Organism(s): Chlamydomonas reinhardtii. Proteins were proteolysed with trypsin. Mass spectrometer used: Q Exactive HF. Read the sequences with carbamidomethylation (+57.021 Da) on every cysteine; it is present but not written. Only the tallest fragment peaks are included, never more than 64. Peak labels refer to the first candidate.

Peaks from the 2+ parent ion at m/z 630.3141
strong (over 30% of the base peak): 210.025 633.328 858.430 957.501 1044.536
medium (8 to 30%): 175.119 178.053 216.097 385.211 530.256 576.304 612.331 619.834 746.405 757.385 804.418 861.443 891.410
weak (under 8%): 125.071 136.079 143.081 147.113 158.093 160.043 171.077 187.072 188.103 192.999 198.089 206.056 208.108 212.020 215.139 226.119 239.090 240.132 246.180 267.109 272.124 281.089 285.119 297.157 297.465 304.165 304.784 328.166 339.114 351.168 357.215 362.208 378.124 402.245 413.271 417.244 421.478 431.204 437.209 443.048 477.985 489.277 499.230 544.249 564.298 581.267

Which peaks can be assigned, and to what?
ion	m/z
y1+	175.12
y2+	304.17
y4+	530.26
y6+	757.39
y7+	858.43
y8+	957.50
y9+	1044.54
b2+	216.10
y1-NH3+	158.09
y10-H2O++	564.30
b2-H2O+	198.09
b3-H2O+	285.12
a2+	188.10
internal-TL	215.14

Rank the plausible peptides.
NTSVTLNPEER (confident, 99%)

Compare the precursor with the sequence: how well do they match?
Using the theoretical m/z of 630.3149, one obtains an error of -1.3 ppm.

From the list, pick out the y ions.
y1, y2, y4, y6, y7, y8 and y9.

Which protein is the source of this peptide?
VASt domain-containing protein (CHLRE_16g664050v5, A0A2K3CTR2), residues 15 to 25.

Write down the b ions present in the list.
b2.